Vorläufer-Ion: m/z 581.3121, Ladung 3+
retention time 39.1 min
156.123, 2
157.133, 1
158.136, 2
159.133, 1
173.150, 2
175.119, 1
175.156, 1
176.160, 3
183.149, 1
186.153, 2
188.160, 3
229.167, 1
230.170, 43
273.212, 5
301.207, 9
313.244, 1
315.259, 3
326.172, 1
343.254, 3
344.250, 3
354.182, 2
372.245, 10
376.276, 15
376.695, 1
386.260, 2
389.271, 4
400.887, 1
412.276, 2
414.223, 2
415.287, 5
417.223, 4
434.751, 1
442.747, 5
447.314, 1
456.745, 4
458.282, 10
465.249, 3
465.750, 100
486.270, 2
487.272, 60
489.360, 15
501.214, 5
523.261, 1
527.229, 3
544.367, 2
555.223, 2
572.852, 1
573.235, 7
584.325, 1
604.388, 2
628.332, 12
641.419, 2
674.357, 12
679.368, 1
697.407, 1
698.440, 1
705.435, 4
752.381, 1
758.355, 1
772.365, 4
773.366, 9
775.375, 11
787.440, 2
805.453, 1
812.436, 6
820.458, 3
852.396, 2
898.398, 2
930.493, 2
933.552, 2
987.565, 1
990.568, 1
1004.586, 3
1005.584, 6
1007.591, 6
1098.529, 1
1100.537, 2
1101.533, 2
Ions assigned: no ion series assigned
Proposed peptides: unidentified

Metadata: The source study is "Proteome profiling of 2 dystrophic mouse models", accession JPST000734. Species of origin: Mus musculus. The sample: strain: C57BL/6 background; material: tibialis anterior muscle; health: mixed: healthy and Duchenne muscular dystrophy models; multiplexed genotypes: wild type, mdx, mdx52 (3 mice each); fraction: IEF fraction 28. The protease used was trypsin. Precursors were fragmented using HCD; instrument: Q Exactive.